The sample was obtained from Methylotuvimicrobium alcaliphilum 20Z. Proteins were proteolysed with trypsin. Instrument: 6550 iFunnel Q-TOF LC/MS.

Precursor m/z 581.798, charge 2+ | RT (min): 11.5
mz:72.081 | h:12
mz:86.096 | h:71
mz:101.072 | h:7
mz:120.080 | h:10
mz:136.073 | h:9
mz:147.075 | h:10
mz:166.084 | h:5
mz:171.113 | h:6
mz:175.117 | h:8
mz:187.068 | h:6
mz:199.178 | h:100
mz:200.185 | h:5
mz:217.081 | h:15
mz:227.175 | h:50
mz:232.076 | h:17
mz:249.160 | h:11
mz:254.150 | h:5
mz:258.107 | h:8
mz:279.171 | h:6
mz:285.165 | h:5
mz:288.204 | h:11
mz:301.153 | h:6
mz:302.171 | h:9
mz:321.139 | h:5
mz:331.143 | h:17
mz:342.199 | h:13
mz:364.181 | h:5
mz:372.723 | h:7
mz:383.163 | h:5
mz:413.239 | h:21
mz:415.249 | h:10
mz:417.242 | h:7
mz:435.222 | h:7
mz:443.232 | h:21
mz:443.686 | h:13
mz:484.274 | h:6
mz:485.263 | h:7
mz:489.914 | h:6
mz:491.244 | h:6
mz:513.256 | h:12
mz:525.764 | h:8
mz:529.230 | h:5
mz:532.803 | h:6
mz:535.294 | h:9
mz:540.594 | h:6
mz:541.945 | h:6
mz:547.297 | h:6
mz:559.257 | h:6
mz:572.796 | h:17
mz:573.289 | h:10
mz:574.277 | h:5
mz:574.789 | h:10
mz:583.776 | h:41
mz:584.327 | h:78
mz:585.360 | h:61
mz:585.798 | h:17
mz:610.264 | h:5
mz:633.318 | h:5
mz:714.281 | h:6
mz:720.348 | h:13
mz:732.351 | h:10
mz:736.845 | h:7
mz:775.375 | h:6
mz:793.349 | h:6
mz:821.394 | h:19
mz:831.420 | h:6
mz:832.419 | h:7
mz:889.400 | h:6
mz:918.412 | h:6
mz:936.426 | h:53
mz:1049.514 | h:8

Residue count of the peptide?
A total of 10 residues.

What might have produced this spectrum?
LLDTSESEIR
Posterior probability: 99%

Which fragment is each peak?
mz,ion
199.178,a2
86.096,imm. L/I
936.426,y8
227.175,b2
821.394,y7
572.796,prec-H2O 2+
720.348,y6
342.199,b3
288.204,y2
573.289,prec-NH3 2+
175.117,y1
1049.514,y9
417.242,y3
918.412,y8-H2O
633.318,y5

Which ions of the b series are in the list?
b2 and b3.

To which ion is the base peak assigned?
m/z 199.178 is due to a2, that is, the first 2 residues (LL), charge 1+, minus CO.

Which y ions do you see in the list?
y1, y2, y3, y5, y6, y7, y8 and y9.

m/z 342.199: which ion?
m/z 342.199 is b3: the first 3 residues (LLD), charge 1+.